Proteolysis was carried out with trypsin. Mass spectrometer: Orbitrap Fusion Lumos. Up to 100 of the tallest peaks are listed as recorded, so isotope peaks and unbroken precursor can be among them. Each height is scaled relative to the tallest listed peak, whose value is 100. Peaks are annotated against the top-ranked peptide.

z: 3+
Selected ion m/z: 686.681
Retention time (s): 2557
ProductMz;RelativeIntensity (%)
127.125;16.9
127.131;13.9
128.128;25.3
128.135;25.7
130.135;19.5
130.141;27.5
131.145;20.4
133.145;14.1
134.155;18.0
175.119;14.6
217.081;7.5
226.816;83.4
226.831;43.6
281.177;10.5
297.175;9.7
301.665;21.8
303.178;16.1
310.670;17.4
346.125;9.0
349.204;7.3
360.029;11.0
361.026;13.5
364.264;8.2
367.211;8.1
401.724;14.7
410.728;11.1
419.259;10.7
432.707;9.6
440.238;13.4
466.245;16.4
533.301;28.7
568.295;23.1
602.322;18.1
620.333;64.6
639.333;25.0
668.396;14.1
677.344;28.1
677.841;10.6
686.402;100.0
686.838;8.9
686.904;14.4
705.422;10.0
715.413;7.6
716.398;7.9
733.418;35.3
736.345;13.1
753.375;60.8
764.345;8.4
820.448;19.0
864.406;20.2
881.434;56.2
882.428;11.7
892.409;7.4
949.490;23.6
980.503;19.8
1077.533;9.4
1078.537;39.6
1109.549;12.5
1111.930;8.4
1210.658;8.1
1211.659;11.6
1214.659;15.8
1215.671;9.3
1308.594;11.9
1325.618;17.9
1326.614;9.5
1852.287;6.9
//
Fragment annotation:
mz,ion
175.12,y1 +R
303.18,y2 +Q
440.24,y3 +H
568.30,y4 +Q
639.33,y5 +A
753.38,y6 +N
881.43,y7 +Q
980.50,y8 +V
1109.55,y9 +E
1325.62,y11 +SQ[Deamidated]
419.26,b1 +[TMTpro]-N
533.30,b2 +N
620.33,b3 +S
733.42,b4 +L
820.45,b5 +S
949.49,b6 +Q[Deamidated]
1078.54,b7 +E
736.35,y6-NH3
864.41,y7-NH3
432.71,y7-NH3^2
1308.59,y11-NH3
602.32,b3-H2O
715.41,b4-H2O
705.42,a4
217.08,int(SQ[Deamidated])
346.13,int(SQ[Deamidated]E)
127.13,tag reporter
127.13,tag reporter
128.13,tag reporter
128.14,tag reporter
130.14,tag reporter
130.14,tag reporter
131.15,tag reporter
133.15,tag reporter
134.16,tag reporter
1326.61,y11 13C
First choice: [TMTpro]-NNSLSQ[Deamidated]EVQNAQHQR
Assignment confidence: very strong, 99%
Lower-ranked matches: -
PTMs: a TMTpro tag on the N-terminus and deamidation on Q6; Formula: C77[13C]7H137N27[15N]2O31; Calculated monoisotopic mass: 2057.0211 Da; Intensity explained: 58%; Bonds covered: 14 of 14; Neutral mass: 2057.021 Da; Order taken from the database: none